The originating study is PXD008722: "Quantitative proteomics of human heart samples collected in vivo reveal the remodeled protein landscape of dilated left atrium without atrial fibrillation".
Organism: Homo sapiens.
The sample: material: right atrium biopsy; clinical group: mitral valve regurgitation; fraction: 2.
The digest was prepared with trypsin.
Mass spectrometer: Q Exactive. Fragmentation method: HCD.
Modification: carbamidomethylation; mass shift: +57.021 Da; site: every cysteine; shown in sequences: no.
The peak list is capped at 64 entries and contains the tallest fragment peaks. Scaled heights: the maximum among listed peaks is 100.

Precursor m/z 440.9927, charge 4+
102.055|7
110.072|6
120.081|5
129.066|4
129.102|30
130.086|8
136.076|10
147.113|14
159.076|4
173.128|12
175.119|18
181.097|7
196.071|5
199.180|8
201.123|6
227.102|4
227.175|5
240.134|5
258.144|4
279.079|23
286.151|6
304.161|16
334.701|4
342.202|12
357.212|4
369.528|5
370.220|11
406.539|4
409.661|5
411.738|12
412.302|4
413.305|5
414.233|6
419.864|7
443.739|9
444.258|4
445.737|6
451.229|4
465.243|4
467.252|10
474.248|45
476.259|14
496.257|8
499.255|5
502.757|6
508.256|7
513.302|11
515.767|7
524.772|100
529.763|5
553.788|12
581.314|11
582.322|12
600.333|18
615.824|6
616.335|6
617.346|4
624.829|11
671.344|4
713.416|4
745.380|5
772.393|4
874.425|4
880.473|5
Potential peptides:
1. KEVGVSITGTTVREER (firm)
Theoretical neutral mass: 1759.9428 Da
Matched intensity: 52%
Bond coverage: 10 of 15
Protein: Titin (TTN, Q8WZ42)
Position in protein: 900-915
Species: Homo sapiens
Annotated peaks: 524.772 y9^2 | 474.248 y8^2 | 600.333 b6 | 175.119 y1 | 304.161 y2 | 173.128 int. SI-CO | 582.322 b6-H2O | 513.302 b5 | 624.829 y11^2 | 581.314 y10^2 | 515.767 y9-H2O^2 | 102.055 imm. E | 615.824 y11-H2O^2 | 286.151 y2-H2O | 414.233 b4 | 445.737 y7^2 | 201.123 int. SI | 240.134 b2-H2O | 671.344 y5-NH3 | 772.393 y6-NH3 | 465.243 y8-H2O^2 | 159.076 int. TG | 258.144 b2 | 357.212 b3 | 713.416 b7